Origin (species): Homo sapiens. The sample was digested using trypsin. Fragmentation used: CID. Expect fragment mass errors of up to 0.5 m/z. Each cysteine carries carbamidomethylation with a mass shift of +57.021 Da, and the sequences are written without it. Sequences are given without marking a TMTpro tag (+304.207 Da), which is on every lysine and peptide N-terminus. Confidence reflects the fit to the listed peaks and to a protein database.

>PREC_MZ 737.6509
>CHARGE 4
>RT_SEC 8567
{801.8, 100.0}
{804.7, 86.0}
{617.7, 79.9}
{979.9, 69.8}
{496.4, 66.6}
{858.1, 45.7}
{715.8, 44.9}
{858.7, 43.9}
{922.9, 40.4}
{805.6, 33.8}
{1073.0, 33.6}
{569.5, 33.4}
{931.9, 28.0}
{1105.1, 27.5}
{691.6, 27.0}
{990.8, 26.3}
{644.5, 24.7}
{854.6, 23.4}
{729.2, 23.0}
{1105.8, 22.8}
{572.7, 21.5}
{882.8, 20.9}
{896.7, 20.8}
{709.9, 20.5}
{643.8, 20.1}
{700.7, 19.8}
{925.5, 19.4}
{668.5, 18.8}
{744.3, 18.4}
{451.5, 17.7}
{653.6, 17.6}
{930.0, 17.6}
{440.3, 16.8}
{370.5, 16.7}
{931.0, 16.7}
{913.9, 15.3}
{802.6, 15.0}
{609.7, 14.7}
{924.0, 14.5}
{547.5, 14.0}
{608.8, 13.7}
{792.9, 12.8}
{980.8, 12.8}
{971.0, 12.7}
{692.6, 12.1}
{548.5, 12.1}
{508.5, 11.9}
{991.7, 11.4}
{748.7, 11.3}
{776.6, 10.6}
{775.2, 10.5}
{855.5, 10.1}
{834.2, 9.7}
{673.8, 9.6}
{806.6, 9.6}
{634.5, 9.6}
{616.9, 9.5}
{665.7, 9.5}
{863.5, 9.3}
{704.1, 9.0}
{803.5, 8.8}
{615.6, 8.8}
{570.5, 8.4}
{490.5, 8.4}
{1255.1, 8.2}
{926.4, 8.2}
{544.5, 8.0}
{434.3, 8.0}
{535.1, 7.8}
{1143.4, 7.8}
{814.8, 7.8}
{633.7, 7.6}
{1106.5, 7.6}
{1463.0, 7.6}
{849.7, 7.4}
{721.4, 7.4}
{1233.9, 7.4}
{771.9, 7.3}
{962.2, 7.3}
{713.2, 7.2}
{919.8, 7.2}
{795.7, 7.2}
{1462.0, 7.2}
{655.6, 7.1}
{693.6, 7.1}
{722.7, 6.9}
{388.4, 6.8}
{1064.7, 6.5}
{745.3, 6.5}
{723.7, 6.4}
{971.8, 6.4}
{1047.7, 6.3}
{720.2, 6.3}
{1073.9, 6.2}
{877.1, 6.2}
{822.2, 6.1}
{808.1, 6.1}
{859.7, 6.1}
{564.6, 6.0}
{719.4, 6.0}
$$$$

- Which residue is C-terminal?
  It is arginine (R).

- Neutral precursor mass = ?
  Result 2946.574 Da; calc: (m/z − 1.00728) × 4.

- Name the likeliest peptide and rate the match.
  - EISGLWNELDSLKDAVEHQR [99%]

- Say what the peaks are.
  370.5 (y6^2); 434.3 (b1); 440.3 (y3); 547.5 (b2); 569.5 (y4); 570.5 (y4+i); 617.7 (b8^2); 634.5 (b3); 668.5 (y5); 691.6 (b4); 692.6 (b4+i); 700.7 (y9^2); 715.8 (y15^3); 721.4 (y6-18); 744.3 (y10^2); 775.2 (b11^2); 776.6 (a5); 801.8 (y11^2); 804.7 (b5); 805.6 (b5+i); 854.6 (y7); 855.5 (y7+i); 858.1 (y12^2); 922.9 (y13^2); 979.9 (y14^2); 990.8 (b6); 991.7 (b6+i); 1047.7 (b13^2); 1073.0 (y15^2); 1233.9 (b8); 1255.1 (b17^2); 1462.0 (b10); 1463.0 (b10+i)

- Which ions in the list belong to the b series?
  b1, b2, b3, b4, b5, b6, b8, b10, b11, b13 and b17.

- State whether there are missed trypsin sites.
  1 found, after K13.

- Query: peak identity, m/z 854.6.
  The peak at m/z 854.6 is assigned to y7, which represents the last 7 residues (DAVEHQR), charge 1+.

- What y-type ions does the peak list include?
  y3, y4, y5, y6, y7, y9, y10, y11, y12, y13, y14 and y15.